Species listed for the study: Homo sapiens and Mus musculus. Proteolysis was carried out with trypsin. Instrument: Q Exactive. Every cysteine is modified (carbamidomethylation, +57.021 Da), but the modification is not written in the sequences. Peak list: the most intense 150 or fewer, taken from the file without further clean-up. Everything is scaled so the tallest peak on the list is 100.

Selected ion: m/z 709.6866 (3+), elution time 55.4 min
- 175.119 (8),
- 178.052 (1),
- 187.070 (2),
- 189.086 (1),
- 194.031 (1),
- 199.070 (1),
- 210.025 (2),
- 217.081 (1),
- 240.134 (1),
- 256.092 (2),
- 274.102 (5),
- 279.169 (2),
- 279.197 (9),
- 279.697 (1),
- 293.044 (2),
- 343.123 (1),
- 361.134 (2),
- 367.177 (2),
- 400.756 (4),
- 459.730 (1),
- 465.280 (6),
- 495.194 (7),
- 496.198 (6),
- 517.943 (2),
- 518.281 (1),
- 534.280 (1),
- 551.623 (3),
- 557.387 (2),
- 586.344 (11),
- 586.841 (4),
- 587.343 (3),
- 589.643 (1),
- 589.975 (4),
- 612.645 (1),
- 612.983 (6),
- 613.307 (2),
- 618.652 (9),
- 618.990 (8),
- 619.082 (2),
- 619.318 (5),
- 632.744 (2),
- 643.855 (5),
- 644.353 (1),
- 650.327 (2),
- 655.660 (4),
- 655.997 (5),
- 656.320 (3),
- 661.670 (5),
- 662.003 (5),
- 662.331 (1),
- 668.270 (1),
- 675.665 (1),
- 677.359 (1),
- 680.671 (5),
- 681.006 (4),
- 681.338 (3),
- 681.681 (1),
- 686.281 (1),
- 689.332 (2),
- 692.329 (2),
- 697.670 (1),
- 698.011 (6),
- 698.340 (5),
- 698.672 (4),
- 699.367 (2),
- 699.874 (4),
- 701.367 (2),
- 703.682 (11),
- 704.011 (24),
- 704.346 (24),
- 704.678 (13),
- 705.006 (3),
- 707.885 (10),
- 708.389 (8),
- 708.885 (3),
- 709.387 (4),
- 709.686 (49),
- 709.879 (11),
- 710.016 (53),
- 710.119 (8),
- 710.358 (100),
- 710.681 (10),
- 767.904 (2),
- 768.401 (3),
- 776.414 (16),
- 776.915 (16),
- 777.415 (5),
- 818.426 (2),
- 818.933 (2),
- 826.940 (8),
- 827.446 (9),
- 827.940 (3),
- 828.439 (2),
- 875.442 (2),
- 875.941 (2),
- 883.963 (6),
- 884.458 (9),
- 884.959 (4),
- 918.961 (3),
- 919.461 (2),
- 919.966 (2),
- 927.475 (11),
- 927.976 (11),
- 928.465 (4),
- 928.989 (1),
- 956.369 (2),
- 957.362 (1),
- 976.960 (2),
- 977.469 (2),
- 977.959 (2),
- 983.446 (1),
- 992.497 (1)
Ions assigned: 175.119 y_1; 557.387 y_4; 279.197 y_4(2+); 400.756 y_6(2+); 465.280 y_7(2+); 586.344 y_9(2+); 643.855 y_10(2+); 707.885 y_11(2+); 776.414 y_12(2+); 826.940 y_13(2+); 883.963 y_14(2+); 927.475 y_15(2+); 618.652 y_15(3+); 661.670 y_16(3+); 680.671 y_17(3+); 274.102 b_3; 361.134 b_4; 956.369 b_9; 976.960 b_17(2+); 699.367 y_11-17(2+); 767.904 y_12-17(2+); 818.426 y_13-17(2+); 875.442 y_14-17(2+); 918.961 y_15-17(2+); 256.092 b_3-18; 343.123 b_4-18; 703.682 p-18(3+); 704.011 p-17(3+); 709.686 p(3+); 187.070 GE internal; 189.086 ES-28 internal; 199.070 ES-18 internal; 217.081 ES internal; 279.697 y_4(2+) isotope; 586.841 y_9(2+) isotope; 587.343 y_9(2+) 2nd isotope; 618.990 y_15(3+) isotope; 644.353 y_10(2+) isotope; 662.003 y_16(3+) isotope; 662.331 y_16(3+) 2nd isotope; 681.006 y_17(3+) isotope; 681.338 y_17(3+) 2nd isotope; 704.346 p-17(3+) isotope; 704.678 p-17(3+) 2nd isotope; 708.389 y_11(2+) isotope; 708.885 y_11(2+) 2nd isotope; 709.387 y_11(2+) 3rd isotope; 710.016 p(3+) isotope; 768.401 y_12-17(2+) isotope; 776.915 y_12(2+) isotope; 777.415 y_12(2+) 2nd isotope; 818.933 y_13-17(2+) isotope; 827.446 y_13(2+) isotope; 875.941 y_14-17(2+) isotope; 884.458 y_14(2+) isotope; 884.959 y_14(2+) 2nd isotope; 919.461 y_15-17(2+) isotope; 919.966 y_15-17(2+) 2nd isotope; 927.976 y_15(2+) isotope; 977.469 b_17(2+) isotope
Assignment: SGESNTHQDIEEKDRLLR
Match confidence: confident
Modified residues: none; Formula: C86H143N29O34; Mass error: +1.3 ppm; Backbone bonds with an ion: 13 of 17; Observed mass: 2126.038 Da; Order not fixed by the main ion series: I10-E11, K13-D14, R15-L17